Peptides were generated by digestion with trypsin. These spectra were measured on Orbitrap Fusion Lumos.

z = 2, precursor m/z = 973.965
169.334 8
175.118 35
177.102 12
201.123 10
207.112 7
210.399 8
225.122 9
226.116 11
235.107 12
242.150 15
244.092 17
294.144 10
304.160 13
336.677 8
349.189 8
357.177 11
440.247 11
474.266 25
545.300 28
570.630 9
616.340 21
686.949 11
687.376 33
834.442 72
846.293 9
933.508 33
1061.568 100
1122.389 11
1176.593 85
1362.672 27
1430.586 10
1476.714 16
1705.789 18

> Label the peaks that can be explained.
175.118	y1
304.160	y2
474.266	y4
545.300	y5
616.340	y6
687.376	y7
834.442	y8
933.508	y9
1061.568	y11
1176.593	y12
1362.672	y13
1476.714	y14
1705.789	y16
242.150	b2
357.177	b3
225.122	b2-NH3
244.092	internal-QD

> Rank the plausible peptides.
1. LQDNNWDGAVFAAAGLER, 99%

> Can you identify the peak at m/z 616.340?
m/z 616.340 is y6: the last 6 residues (AAGLER), charge 1+.

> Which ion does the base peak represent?
m/z 1061.568 = y11; the last 11 residues (GAVFAAAGLER), charge 1+.

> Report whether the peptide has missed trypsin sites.
There are none.

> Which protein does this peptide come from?
Hydroxymethylbilane synthase (Fjoh_0944, A5FLE5), residues 154 to 171.